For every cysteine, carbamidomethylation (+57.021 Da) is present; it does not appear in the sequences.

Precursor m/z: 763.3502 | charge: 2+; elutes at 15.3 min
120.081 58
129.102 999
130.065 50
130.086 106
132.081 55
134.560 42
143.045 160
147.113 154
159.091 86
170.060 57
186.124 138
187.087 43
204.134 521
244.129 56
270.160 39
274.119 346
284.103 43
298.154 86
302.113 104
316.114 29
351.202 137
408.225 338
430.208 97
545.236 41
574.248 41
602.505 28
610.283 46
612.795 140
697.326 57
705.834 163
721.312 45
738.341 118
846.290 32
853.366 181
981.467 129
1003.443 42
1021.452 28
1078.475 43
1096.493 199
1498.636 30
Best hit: DWKDKDQSDGFGK - very high, 99%
PTMs: none
Monoisotopic mass: 1524.6845 Da
Error: +0.9 ppm
Matched intensity: 86%
Bonds covered: 12 of 12
Neutral mass: 1524.686 Da
Fragment ions:
120.081 58 imm F
129.102 999 y1-H2O
130.065 50 none
130.086 106 y1-NH3
132.081 55 none
134.560 42 none
143.045 160 none
147.113 154 y1
159.091 86 imm W
170.060 57 none
186.124 138 y2-H2O
187.087 43 none
204.134 521 y2
244.129 56 int. KD
270.160 39 none
274.119 346 a2
284.103 43 b2-H2O
298.154 86 none
302.113 104 b2
316.114 29 none
351.202 137 y3
408.225 338 y4
430.208 97 b3
545.236 41 b4
574.248 41 none
602.505 28 none
610.283 46 y6
612.795 140 y11++
697.326 57 y12-NH3++
705.834 163 y12++
721.312 45 y7-NH3
738.341 118 y7
846.290 32 none
853.366 181 y8
981.467 129 y9
1003.443 42 b8
1021.452 28 none
1078.475 43 y10-H2O
1096.493 199 y10
1498.636 30 none

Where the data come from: Species sampled: Mus musculus. Proteins were cut into peptides with trypsin. Acquired with HCD fragmentation.